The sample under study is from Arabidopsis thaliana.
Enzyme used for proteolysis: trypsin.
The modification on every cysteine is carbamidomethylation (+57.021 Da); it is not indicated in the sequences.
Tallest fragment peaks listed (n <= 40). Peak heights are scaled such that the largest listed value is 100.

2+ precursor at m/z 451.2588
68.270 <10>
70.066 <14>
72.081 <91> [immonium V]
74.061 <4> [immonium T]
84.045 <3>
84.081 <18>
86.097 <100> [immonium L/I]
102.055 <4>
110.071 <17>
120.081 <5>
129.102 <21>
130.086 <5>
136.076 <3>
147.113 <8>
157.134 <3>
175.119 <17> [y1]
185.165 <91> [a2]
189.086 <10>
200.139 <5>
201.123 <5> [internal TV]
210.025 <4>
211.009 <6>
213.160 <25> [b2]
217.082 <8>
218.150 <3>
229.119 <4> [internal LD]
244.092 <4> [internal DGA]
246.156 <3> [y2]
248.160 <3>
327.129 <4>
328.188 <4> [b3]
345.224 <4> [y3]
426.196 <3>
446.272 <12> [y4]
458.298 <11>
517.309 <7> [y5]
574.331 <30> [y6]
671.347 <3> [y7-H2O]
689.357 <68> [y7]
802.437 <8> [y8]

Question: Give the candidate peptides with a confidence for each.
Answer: VLDGATVAR
P(correct): 99%

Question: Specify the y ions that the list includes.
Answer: y1, y2, y3, y4, y5, y6, y7 and y8.

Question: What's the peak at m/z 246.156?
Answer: The ion observed at m/z 246.156 is y2. It represents the last 2 residues (AR), charge 1+.

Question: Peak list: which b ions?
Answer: b2 and b3.